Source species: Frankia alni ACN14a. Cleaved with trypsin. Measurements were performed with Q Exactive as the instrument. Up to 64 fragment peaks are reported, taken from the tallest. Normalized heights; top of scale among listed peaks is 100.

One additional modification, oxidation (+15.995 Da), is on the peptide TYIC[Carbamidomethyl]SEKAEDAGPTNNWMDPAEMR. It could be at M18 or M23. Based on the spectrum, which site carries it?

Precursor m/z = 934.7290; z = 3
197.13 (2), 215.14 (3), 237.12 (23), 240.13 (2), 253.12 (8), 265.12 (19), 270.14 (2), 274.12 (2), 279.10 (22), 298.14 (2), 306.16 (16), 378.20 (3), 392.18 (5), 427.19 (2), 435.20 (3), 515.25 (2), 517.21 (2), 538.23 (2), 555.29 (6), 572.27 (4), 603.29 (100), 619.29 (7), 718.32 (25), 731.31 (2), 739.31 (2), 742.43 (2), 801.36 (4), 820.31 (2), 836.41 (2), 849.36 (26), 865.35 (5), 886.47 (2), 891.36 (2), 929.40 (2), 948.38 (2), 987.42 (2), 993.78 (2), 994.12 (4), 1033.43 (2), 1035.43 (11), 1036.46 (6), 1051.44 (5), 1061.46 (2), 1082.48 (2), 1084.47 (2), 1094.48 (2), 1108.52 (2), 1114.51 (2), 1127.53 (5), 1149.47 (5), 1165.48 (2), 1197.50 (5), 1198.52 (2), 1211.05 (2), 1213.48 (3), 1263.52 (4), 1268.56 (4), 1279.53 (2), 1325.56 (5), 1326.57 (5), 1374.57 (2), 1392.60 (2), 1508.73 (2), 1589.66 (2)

Localization to M18 is in line with y2 at 306.16, y5 at 603.29 and y6 at 718.32; localization to M23 is not. M18 is the modified position, so the peptide reads TYIC[Carbamidomethyl]SEKAEDAGPTNNWM[Oxidation]DPAEMR.

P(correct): 98%
Fragment ions: a2 at 237.12, b2 at 265.12, int. IC[Carbamidomethyl] at 274.12, int. PAE at 298.14, y2 at 306.16, b3 at 378.20, int. PTNN at 427.19, y3 at 435.20, y8-H2O++ at 517.21, b4 at 538.23, y5 at 603.29, y6 at 718.32, y12++ at 739.31, y7 at 865.35, y8-H2O at 1033.43, y8 at 1051.44, b9 at 1082.48, y9 at 1165.48, b10 at 1197.50, b11 at 1268.56, y10 at 1279.53, b12 at 1325.56, b12 13C at 1326.57